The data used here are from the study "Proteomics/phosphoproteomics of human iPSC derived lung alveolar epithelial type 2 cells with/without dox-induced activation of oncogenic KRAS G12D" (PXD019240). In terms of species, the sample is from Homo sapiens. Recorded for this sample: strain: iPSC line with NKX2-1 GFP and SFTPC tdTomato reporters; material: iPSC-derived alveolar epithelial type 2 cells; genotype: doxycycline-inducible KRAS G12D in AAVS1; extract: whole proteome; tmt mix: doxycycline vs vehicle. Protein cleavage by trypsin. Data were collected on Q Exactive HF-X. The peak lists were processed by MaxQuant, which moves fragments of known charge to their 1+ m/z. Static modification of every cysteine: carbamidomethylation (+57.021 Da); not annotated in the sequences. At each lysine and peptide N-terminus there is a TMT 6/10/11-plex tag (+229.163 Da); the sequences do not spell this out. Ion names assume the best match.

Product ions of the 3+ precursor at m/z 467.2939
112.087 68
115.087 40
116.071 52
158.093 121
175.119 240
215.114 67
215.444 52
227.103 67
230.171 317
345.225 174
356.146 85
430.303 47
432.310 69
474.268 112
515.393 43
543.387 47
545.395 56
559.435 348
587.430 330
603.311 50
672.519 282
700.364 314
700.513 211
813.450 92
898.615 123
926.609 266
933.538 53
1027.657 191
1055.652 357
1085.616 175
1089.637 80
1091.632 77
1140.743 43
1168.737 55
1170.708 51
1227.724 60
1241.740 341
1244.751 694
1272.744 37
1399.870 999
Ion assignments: 175.12 [y1 +R], 345.23 [y3 +LG], 474.27 [y4 +E], 603.31 [y5 +E], 700.36 [y6 +P], 813.45 [y7 +L], 587.43 [b1 +K], 700.51 [b2 +L], 926.61 [b4 +PE], 1055.65 [b5 +E], 1168.74 [b6 +L], 158.09 [y1-NH3], 215.11 [y2-NH3], 559.44 [a1], 672.52 [a2], 898.62 [a4], 1027.66 [a5], 1140.74 [a6], 1399.87 [parent], 227.10 [int(PE)], 356.15 [int(PEE)], 112.09 [imm R-NH3], 230.17 [cleaved tag]
Peptide call: KLPEELGR
Confidence: confident, 99%
Modifications: only the fixed ones
Monoisotopic mass: 1398.8600 Da
Error: -0.1 ppm
Taxon: Homo sapiens
Observed mass: 1398.860 Da